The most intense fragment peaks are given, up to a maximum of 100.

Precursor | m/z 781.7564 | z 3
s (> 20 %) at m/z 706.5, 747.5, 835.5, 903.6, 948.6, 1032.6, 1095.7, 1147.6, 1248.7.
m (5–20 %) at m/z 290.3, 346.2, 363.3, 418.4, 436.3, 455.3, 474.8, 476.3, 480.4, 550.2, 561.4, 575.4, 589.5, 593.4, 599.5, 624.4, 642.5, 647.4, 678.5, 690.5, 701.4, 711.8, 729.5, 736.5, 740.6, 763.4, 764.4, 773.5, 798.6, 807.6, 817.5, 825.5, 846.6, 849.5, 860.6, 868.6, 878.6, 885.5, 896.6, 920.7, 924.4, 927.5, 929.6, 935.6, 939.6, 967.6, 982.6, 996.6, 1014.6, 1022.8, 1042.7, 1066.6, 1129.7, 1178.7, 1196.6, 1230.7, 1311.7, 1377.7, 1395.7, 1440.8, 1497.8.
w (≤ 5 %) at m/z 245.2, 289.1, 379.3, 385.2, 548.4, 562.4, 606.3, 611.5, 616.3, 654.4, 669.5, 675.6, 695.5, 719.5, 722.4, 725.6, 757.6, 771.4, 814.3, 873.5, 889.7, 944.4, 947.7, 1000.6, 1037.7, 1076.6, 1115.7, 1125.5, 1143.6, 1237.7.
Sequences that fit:
#1 VAHATLLEIFTDEGVGTLITRS: confident
Chemical formula: C104H171N27O34
Monoisotopic mass: 2342.2482 Da
Matched intensity: 64%
Cleavages seen: 16 of 21
Measured neutral mass: 2342.247 Da
Peak assignments:
290.3	b3-H2O
363.3	y3
379.3	b4
474.8	b9++
476.3	y4
480.4	b5
548.4	b10++
575.4	b6-H2O
589.5	y5
593.4	b6
690.5	y6
706.5	b7
729.5	y7-H2O
740.6	b14-H2O++
747.5	y7
817.5	b8-H2O
835.5	b8
846.6	y8
885.5	y9-H2O
903.6	y9
920.7	a9
948.6	b9
1014.6	y10-H2O
1032.6	y10
1095.7	b10
1147.6	y11
1178.7	b11-H2O
1196.6	b11
1230.7	y12-H2O
1248.7	y12
1311.7	b12
1377.7	y13-H2O
1395.7	y13
1440.8	b13
1497.8	b14

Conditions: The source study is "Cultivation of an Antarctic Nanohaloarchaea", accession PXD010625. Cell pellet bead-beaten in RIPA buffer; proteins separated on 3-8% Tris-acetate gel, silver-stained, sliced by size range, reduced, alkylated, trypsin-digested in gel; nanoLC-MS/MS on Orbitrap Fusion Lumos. Conditions of this sample: run type: fraction series; organism: Candidatus Nanohaloarchaeum antarcticus with Halorubrum lacusprofundi (enrichment co-culture); material: cells (whole cell protein extract); extract: SDS-PAGE gel slice, in-gel trypsin digest; fraction: gel slice below 52 kDa. Proteolytic enzyme: trypsin. Source instrument: Orbitrap Fusion Lumos. Low-resolution MS/MS; allow 0.5 m/z on fragment masses.